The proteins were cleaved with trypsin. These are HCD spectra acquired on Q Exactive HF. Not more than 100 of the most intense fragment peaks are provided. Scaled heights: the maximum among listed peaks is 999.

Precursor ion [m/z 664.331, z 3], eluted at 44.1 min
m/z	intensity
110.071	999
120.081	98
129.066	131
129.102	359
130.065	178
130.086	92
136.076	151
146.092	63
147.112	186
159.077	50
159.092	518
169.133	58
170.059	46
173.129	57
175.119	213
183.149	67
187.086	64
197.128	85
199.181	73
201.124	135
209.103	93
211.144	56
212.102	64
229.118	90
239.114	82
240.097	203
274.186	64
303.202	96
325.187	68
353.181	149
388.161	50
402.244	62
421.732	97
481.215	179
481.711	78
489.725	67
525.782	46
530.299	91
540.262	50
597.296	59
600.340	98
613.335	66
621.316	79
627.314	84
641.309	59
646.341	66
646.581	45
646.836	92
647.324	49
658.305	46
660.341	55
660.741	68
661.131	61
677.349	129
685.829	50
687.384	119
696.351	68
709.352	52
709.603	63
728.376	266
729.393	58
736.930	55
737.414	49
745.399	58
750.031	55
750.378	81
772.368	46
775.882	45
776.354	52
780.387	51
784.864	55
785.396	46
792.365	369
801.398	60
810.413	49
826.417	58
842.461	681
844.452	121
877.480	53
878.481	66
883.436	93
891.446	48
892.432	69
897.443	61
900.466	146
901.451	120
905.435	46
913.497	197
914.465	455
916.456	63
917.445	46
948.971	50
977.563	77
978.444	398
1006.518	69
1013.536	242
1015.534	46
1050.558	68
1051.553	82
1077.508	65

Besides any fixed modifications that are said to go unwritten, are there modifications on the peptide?
Modified: yes (oxidation on M12).

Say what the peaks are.
ion	m/z
y1 +R	175.119
y2 +V	274.186
y3 +Q	402.244
y4 +Q	530.299
y6 +DM[Oxidation]	792.365
y7 +W	978.444
y7(2+)	489.725
y8 +V	1077.508
b8	914.465
b9 +V	1013.536
y5-64	613.335
y7-17(2+)	481.215
b8-17	897.443
imm(W)	159.092

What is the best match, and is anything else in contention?
IKDNISGWVWDM[Oxidation]QQVR - 0.99
Probably co-isolated: QQLISYHTEGQGEDKEVPLLHAPVEVDGVK (5+, m/z 663.94): y1 147.112, y3 303.202, y6 646.341, y8 842.461, y9 913.497, y10 1050.558